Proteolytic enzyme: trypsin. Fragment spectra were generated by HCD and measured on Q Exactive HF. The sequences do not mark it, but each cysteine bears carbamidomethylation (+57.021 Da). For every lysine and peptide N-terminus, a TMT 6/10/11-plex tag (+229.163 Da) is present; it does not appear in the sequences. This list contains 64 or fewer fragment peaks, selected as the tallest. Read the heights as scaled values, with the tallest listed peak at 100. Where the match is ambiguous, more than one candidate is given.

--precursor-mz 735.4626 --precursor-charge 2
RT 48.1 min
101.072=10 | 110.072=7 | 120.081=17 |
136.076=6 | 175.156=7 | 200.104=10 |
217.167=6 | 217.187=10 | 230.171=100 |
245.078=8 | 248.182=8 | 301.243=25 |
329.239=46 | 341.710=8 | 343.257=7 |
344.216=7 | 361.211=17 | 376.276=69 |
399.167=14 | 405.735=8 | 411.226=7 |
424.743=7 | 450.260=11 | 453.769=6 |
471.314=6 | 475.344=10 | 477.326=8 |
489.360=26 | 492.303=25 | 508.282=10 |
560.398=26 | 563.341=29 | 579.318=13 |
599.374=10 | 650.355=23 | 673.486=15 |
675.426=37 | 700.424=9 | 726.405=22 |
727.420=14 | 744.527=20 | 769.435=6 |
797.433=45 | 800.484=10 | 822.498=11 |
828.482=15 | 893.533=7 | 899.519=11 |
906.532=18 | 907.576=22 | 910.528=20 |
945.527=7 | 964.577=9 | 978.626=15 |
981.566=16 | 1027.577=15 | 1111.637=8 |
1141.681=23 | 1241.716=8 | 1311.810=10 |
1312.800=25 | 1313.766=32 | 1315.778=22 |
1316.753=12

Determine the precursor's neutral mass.
Using (m/z − 1.00728) × 2, the mass is 1468.911 Da.

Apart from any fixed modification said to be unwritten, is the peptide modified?
Modifications to report: none.

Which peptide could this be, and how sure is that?
VYAYALALK (99%)

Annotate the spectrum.
230.171 (whole tag), 376.276 (y1), 329.239 (b1), 797.433 (b5), 563.341 (b3), 560.398 (y3), 489.360 (y2), 301.243 (a1), 492.303 (b2), 1141.681 (y8), 907.576 (y6), 726.405 (b4), 910.528 (b6), 744.527 (y5), 981.566 (b7), 978.626 (y7), 673.486 (y4), 136.076 (imm Y)
Apparently also in the isolation window: MFAAFPTTK, 2+, precursor 736.42. Ions: 477.326 (y2), 508.282 (b2), 579.318 (b3), 650.355 (b4), 675.426 (y4), 822.498 (y5), 893.533 (y6), 1111.637 (y8)